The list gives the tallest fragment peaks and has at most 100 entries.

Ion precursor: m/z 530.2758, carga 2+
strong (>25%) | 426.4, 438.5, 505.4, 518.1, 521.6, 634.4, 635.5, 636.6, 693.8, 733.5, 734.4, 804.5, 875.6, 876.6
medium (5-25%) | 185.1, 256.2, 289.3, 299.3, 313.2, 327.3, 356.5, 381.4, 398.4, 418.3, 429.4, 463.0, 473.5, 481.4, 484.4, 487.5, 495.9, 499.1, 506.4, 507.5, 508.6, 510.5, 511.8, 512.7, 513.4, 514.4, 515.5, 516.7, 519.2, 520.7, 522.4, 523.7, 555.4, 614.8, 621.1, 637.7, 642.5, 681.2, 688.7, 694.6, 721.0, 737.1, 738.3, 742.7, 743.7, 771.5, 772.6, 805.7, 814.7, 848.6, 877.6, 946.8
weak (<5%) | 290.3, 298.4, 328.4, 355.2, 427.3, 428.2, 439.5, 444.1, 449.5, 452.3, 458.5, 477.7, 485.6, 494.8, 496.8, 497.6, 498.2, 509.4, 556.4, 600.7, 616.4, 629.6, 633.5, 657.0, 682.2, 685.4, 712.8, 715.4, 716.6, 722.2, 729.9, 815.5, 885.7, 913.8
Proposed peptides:
#1 IAAAVESENR: 99%
Modifications: none
Formula: C43H74N14O17
Calculated mass: 1058.5356 Da
Mass error: +1.3 ppm
Matched intensity: 55%
Source protein: Alpha-1,3-mannosyl-glycoprotein 2-beta-N-acetylglucosaminyltransferase (GntI, D8S8W9)
Position in protein: 36-45
Organism: Selaginella moellendorffii
Fragment assignments: 289.3 is y2 | 418.3 is y3 | 505.4 is y4 | 634.4 is y5 | 733.5 is y6 | 804.5 is y7 | 875.6 is y8 | 438.5 is y8++ | 185.1 is b2 | 256.2 is b3 | 327.3 is b4 | 426.4 is b5 | 555.4 is b6 | 642.5 is b7 | 771.5 is b8 | 616.4 is y5-H2O | 299.3 is a4 | 398.4 is a5 | 521.6 is precursor-H2O++ | 427.3 is b5 isotope | 506.4 is y4 isotope | 556.4 is b6 isotope | 635.5 is y5 isotope | 734.4 is y6 isotope | 772.6 is b8 isotope | 805.7 is y7 isotope | 876.6 is y8 isotope

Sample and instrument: Source organism: Selaginella moellendorffii. Sample conditions: run type: fraction series; material: green tissue; extract: native protein extract, size exclusion chromatography; fraction: SEC fraction 06. Digestion of the proteins employed trypsin. The measurements were made on Orbitrap Fusion Lumos. Fragments were measured at unit resolution, so match them within 0.5 m/z.